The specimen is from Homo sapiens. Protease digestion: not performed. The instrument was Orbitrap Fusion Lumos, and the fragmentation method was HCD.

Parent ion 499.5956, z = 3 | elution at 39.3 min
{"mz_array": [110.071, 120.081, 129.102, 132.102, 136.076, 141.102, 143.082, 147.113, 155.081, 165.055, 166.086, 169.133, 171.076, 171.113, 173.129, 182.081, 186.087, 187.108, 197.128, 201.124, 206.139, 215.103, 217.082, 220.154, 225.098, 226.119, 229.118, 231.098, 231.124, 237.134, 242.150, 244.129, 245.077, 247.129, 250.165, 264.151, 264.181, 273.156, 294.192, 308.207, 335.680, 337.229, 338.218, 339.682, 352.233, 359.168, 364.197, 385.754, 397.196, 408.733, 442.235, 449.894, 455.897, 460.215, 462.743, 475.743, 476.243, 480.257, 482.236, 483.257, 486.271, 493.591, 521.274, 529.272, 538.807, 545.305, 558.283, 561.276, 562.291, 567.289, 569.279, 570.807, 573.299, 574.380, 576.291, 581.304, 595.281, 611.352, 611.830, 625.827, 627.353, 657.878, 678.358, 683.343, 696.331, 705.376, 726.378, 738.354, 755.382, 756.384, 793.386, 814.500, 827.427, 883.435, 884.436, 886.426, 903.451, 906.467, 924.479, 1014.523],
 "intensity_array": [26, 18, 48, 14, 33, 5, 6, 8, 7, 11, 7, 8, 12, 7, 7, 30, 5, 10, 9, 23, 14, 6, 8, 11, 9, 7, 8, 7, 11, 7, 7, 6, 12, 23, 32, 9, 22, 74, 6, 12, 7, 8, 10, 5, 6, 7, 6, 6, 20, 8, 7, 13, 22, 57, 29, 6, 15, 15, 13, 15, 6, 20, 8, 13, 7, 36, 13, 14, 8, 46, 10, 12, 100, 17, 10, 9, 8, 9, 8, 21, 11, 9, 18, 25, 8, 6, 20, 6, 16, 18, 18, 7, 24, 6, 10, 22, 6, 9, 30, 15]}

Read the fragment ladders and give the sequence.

The precursor, m/z 499.5956 with charge state 3+, has neutral mass 1495.765 Da.

The y-ion series, read from the C-terminus, with a start of 19.018 (water plus a proton):
y1 132.102: +113.084 = L/I
y2 247.129: +115.027 = D
y4 483.257: +236.128 = possibly H + V (order not shown)
y5 611.352: +128.095 = K
y6 726.378: +115.026 = D
y7 827.427: +101.049 = T
y8 924.479: +97.052 = P
MH+ exceeds the last y ion by 572.29, corresponding to an unread stretch

Series: b; read from: N-terminus; start: a proton (1.007):
b 359.168: +358.161 = an unread stretch
b 460.215: +101.047 = T
b 573.299: +113.084 = L/I
b 886.426: +313.127 = an unread stretch
b 1014.523: +128.097 = K

These steps get as far as (358.161 Da)TLPTDK(236.128 Da)DL, leaving the gaps open. Leu and Ile weigh the same, so both are written L.

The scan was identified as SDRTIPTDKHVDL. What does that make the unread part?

Gap 358.161 -> SDR (358.160)
Gap 236.128 -> HV (236.127)
Peptide mass: 1495.763 Da (calculated).

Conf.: confident, 99%
Peak annotations: 110.07 -> imm(H) | 132.10 -> y1 | 229.12 -> y2-H2O | 247.13 -> y2 | 335.68 -> b6++ | 359.17 -> b3 | 460.22 -> b4 | 462.74 -> y8++ | 480.26 -> DKHV internal | 482.24 -> TDKH internal | 483.26 -> y4 | 486.27 -> DRTI internal | 493.59 -> precursor-H2O+++ | 545.31 -> a5 | 567.29 -> b10-H2O++ | 573.30 -> b5 | 576.29 -> b10++ | 611.35 -> y5 | 625.83 -> b11++ | 678.36 -> PTDKHV internal | 683.34 -> b12++ | 705.38 -> y12++ | 726.38 -> y6 | 827.43 -> y7 | 886.43 -> b8 | 906.47 -> y8-H2O | 924.48 -> y8 | 1014.52 -> b9